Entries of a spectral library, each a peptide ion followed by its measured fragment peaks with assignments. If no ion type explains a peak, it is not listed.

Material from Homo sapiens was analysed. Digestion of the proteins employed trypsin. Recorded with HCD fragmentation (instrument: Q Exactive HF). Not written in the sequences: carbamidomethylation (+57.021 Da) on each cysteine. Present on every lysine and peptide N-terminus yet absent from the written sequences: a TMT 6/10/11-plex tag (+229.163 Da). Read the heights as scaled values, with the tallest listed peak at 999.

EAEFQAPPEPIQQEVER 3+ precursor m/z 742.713
120.081	553	imm. F
175.119	259	y1
195.113	152	internal-PP
199.108	216	internal-PE-CO
227.102	266	internal-PE
230.170	504	intact tag
324.155	206	internal-PPE
331.217	74	a1
339.202	86	internal-PIQ
359.212	179	b1
395.192	90	internal-APPE
403.230	80	y3
430.250	215	b2
499.766	94	y8++
531.297	155	a3
559.292	999	b3
660.331	109	y5
661.340	136	y11++
678.367	109	a4
706.361	480	b4
771.362	75	y6-NH3
788.389	220	y6
806.424	202	a5
834.419	714	b5
901.473	93	y7
905.457	272	b6
998.526	827	y8
1127.568	119	y9
1224.621	352	y10
1321.675	150	y11
Match confidence: 99%

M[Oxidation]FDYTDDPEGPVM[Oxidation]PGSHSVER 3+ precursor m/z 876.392
110.072	87	imm. H
136.076	153	imm. Y
155.081	179	internal-GP
169.133	232	internal-PV-CO
175.119	211	y1
197.128	117	internal-PV
199.108	114	internal-PE-CO
225.098	58	internal-SH
227.102	161	internal-PE
230.170	227	intact tag
254.150	109	internal-GPV
266.114	50	internal-PEG-H2O
284.124	139	internal-PEG
304.161	49	y2
332.109	38	internal-TDD
344.164	72	internal-PVM[Oxidation]
377.205	68	b1
379.173	32	internal-PGSH
401.185	43	internal-GPVM[Oxidation]
403.230	49	y3
434.717	71	y8++
460.275	45	b2-CH4SO
490.262	124	y4
524.274	44	b2
575.303	428	b3-CH4SO
627.321	87	y5
639.301	221	b3
714.353	83	y6
738.365	110	b4-CH4SO
771.374	145	y7
802.364	126	b4
839.413	56	b5-CH4SO
850.416	69	y8-H2O
851.398	65	y8-NH3
868.427	999	y8
903.410	39	b5
951.464	278	y9-CH4SO
954.440	188	b6-CH4SO
1015.462	43	y9
1018.440	56	b6
1050.532	70	y10-CH4SO
1069.467	519	b7-CH4SO
1115.456	32	b7-H2O
1133.465	209	b7
1147.585	101	y11-CH4SO
1204.606	137	y12-CH4SO
1352.585	38	b10-CH4SO
Match confidence: 99%

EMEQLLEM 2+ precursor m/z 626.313
150.058	182	y1
230.170	338	intact tag
261.090	178	y2-H2O
359.212	85	b1
490.255	210	b2
591.302	117	a3
619.298	570	b3
719.362	259	a4
747.356	999	b4
832.447	120	a5
860.441	218	b5
Match confidence: 95%